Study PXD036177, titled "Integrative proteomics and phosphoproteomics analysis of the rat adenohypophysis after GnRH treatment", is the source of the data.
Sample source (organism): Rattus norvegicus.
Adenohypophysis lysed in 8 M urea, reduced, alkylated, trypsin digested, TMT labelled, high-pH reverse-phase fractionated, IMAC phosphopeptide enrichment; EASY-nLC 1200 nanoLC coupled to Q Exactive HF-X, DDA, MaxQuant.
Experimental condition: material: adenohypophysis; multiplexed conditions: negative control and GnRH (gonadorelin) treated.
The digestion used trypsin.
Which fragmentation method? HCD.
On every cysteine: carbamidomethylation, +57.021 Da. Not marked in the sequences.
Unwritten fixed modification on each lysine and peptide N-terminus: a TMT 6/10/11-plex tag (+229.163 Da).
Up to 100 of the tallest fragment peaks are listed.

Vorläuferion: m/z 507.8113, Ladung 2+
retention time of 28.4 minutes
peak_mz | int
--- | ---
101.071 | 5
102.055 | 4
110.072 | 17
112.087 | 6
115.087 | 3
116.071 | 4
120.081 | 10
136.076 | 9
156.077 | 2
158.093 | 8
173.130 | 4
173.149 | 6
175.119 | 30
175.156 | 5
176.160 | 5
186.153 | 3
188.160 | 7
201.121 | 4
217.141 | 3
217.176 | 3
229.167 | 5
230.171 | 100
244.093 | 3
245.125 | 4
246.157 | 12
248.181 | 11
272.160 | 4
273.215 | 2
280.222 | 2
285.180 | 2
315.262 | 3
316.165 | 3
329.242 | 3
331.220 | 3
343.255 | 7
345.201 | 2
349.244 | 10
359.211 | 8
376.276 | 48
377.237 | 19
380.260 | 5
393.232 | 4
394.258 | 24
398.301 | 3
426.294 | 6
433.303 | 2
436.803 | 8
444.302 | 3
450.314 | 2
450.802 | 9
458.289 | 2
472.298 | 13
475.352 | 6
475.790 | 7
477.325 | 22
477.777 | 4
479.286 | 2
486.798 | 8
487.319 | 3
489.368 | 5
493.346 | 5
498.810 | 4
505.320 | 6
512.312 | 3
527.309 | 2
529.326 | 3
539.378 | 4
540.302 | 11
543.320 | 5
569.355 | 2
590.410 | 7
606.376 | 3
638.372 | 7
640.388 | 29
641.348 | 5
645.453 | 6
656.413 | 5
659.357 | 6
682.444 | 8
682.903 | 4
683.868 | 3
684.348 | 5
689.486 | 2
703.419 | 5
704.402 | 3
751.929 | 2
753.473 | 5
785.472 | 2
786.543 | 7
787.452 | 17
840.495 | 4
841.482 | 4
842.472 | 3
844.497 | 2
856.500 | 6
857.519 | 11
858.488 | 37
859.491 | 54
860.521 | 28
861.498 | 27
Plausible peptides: {"ELPLASR": 0.90}
Modifications: only the fixed ones
Precursor error: +0.8 ppm
Intensity explained: 25%
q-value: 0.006
Protein's organism: Rattus norvegicus
Observed mass: 1013.608 Da
Order taken from the database: none
Matched peaks: whole tag = 230.171, y1 = 175.119, b2 = 472.298, y1-NH3 = 158.093, b1 = 359.211, b4 = 682.444, imm. R-NH3 = 112.087, y5 = 543.320, b5 = 753.473, y6 = 656.413, prec-H2O++ = 498.810, imm. E = 102.055, y2-NH3 = 245.125, b6 = 840.495, a2 = 444.302, y3-NH3 = 316.165, a1 = 331.220, b3 = 569.355